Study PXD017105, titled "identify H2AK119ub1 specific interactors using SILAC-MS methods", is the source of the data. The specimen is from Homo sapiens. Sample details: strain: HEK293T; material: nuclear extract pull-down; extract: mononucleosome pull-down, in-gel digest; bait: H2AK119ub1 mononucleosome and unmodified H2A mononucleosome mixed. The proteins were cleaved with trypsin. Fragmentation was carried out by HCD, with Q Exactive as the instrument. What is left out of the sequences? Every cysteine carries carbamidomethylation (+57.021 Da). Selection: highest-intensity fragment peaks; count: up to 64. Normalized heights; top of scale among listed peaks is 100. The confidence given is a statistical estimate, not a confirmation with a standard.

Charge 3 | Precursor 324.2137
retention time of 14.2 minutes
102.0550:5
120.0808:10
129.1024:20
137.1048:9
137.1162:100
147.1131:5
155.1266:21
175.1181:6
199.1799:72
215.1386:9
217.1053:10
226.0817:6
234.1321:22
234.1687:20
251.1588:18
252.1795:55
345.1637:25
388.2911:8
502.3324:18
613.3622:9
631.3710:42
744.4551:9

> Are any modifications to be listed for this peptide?
Yes. Reportable: a heavy SILAC label on K6 and a heavy SILAC label on K8.

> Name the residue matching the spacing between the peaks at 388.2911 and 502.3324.
Spacing 114.0413 -> asparagine (N), residue mass 114.0429.

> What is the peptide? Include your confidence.
- IIIENK[Label:13C(6)15N(2)]PK[Label:13C(6)15N(2)] [99%]

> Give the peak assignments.
102.0550 immonium E; 137.1162 y1-H2O; 155.1266 y1; 199.1799 a2; 234.1687 y2-H2O; 251.1588 internal NK[Label:13C(6)15N(2)]; 252.1795 y2; 388.2911 y3; 502.3324 y4; 613.3622 y5-H2O; 631.3710 y5; 744.4551 y6

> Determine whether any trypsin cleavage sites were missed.
No missed cleavages.

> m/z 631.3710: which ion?
The peak at m/z 631.3710 belongs to y5, i.e. the last 5 residues (ENKPK), charge 1+.

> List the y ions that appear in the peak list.
y1, y2, y3, y4, y5 and y6.

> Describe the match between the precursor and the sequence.
Compared with the calculated m/z (324.2137), the error amounts to -0.1 ppm.